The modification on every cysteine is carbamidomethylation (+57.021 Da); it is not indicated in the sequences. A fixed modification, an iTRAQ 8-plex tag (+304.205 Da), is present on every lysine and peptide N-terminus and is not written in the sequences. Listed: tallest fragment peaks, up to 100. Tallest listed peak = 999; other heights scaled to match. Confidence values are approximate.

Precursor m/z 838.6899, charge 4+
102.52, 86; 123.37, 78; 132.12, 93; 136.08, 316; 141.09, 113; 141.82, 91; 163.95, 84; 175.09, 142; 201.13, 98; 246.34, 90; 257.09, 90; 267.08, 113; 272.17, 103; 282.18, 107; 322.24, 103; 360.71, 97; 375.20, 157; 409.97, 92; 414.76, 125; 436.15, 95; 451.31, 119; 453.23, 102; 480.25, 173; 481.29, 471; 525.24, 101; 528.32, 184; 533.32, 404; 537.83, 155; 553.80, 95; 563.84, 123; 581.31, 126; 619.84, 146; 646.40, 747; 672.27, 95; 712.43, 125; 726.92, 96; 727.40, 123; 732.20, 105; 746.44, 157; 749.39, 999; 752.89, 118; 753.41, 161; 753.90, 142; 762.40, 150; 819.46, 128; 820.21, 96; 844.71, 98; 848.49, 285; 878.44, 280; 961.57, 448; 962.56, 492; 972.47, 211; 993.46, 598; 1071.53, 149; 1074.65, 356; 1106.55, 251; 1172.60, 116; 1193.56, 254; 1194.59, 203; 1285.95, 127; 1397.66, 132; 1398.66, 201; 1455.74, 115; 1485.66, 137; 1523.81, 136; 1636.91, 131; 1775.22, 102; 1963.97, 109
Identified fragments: 480.25: y4, 581.31: y5 +T, 749.39: y7 +PA, 375.20: y7(2+), 878.44: y8 +E, 993.46: y9 +D, 1106.55: y10 +L, 1193.56: y11 +S, 1397.66: y13 +GF, 533.32: b2 +DL, 646.40: b3 +I, 848.49: b4 +W(+15.99), 961.57: b5 +L, 1074.65: b6 +L, 136.08: Imm-Y, 1398.66: y13+i
Likeliest peptide: DLIW(+15.99)LLYDTSLLTSGFSLDEPATFASR - 0.90
Elemental formula: C147[13C]7H235N34[15N]O48
Calculated mass: 3350.7229 Da
Mass error: +2.3 ppm
Explained intensity: 45%
Cleavages seen: 13 of 26
Source protein: Histidine kinase/HSP90-like ATPase domain-containing protein (PHATRDRAFT_55230, B7GES3)
Organism: Phaeodactylum tricornutum
Stretches of unproven order: D1-L2, Y7-S14, G15-F16, P21-A22, F24-R27

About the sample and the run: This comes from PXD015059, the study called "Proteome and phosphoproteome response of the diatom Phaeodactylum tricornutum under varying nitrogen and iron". Taxonomy: Phaeodactylum tricornutum. Conditions of this sample: material: cells. Protease for the digest: trypsin. These spectra were measured on LTQ Orbitrap Velos.